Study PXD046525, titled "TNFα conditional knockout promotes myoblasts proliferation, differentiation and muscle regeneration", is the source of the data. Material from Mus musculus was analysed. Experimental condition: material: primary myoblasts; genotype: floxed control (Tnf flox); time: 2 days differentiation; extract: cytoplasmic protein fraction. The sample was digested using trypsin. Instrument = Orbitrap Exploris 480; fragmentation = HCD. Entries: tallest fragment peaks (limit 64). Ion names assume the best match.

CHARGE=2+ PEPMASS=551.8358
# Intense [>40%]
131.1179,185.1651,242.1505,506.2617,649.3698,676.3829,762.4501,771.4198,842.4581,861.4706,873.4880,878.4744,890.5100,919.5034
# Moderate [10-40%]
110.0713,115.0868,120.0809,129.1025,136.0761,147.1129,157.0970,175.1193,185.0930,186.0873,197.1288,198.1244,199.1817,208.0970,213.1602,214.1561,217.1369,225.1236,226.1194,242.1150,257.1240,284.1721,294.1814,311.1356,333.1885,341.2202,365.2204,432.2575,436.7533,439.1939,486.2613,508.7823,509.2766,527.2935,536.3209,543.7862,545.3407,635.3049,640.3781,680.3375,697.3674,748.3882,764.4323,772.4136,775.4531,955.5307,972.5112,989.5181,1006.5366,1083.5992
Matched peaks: 185.1651 is a(2), 762.4501 is y(7), 649.3698 is y(6), 890.5100 is y(8), 873.4880 is y(8)-NH3, 213.1602 is b(2), 147.1129 is y(1), 341.2202 is b(3), 120.0809 is immonium F, 129.1025 is y(1)-H2O, 365.2204 is y(3), 294.1814 is y(2)
Ranked matches:
1. VLQLGNIAFK - 99%
Mods: none | Formula: C52H87N13O13 | Intensity explained: 24% | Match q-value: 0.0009 | From protein: Myosin-9 (Myh9, Q8VDD5) | Neutral mass: 1101.657 Da | Residues the ladder does not order: V1-L2, G5-I7